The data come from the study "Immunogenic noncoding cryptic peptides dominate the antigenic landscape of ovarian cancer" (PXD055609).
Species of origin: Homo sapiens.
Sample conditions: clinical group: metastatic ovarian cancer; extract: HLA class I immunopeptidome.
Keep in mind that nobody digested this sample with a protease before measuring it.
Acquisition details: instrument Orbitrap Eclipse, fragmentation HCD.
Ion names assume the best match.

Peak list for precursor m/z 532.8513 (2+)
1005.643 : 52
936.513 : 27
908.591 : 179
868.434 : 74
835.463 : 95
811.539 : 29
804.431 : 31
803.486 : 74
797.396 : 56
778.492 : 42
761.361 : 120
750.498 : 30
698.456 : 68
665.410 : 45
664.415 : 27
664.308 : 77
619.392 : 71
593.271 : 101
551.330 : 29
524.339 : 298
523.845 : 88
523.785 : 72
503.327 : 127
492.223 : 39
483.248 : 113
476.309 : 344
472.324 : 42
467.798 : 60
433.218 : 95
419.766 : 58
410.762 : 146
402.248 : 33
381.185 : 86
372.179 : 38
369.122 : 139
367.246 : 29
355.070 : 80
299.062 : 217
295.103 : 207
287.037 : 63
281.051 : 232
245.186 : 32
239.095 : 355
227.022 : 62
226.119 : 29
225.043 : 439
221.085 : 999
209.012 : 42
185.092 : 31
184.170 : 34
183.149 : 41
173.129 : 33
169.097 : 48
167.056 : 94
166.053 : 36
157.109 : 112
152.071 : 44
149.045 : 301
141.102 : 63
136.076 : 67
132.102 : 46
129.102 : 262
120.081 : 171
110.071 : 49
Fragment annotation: 524.339 parent-NH3²⁺, 908.591 y8, 410.762 b7²⁺, 523.845 parent-H2O²⁺, 803.486 b7-NH3, 698.456 y6, 132.102 y1, 402.248 b7-NH3²⁺, 245.186 y2, 811.539 y7, 367.246 b3, 551.330 b5, 664.415 b6
Rank 1: RPLPSIRIL
Match probability: 90%
PTMs: none; Formula: C49H89N15O11; Mass error: +1.4 ppm; Share of listed intensity explained: 15%; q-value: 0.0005; Protein's organism: Homo sapiens; Precursor neutral mass: 1063.688 Da; Order not shown by the fragments: P4-S5